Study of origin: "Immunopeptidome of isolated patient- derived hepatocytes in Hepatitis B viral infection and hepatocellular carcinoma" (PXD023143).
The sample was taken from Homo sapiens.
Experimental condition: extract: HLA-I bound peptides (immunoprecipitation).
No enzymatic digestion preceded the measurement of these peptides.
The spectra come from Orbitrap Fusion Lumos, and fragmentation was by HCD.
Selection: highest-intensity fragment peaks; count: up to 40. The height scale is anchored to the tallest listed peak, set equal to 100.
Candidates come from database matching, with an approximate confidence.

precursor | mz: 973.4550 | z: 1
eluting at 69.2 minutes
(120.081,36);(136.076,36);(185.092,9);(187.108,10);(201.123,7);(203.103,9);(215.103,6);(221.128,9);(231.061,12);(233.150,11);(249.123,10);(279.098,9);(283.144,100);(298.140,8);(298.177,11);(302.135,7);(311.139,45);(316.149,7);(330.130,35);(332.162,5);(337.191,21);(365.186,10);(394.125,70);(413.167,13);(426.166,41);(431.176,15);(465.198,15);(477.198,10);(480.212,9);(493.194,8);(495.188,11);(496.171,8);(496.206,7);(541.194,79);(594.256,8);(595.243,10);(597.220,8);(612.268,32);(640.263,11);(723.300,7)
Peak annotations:
233.150 y2 +TL
311.139 b2 +FY
426.166 b3 +D
541.194 b4 +D
640.263 b5 +V
723.300 b6-H2O
283.144 a2
612.268 a5
185.092 int. TT-H2O
187.108 int. DV-CO
201.123 int. VT
203.103 int. TT
215.103 int. DV
231.061 int. DD
279.098 int. YD
298.140 int. DVT-H2O
316.149 int. DVT
330.130 int. DDV
394.125 int. YDD
431.176 int. DDVT
493.194 int. YDDV
120.081 immonium F
136.076 immonium Y
Plausible peptides:
  FYDDVTTL	0.98
Mods: none; Elemental formula: C45H64N8O16; Theoretical neutral mass: 972.4440 Da; Explained intensity: 78%; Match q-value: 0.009; From protein: Long-chain-fatty-acid--CoA ligase 1 (ACSL1, P33121); Measured neutral mass: 972.448 Da; Order not fixed by the main ion series: F1-Y2, T7-L8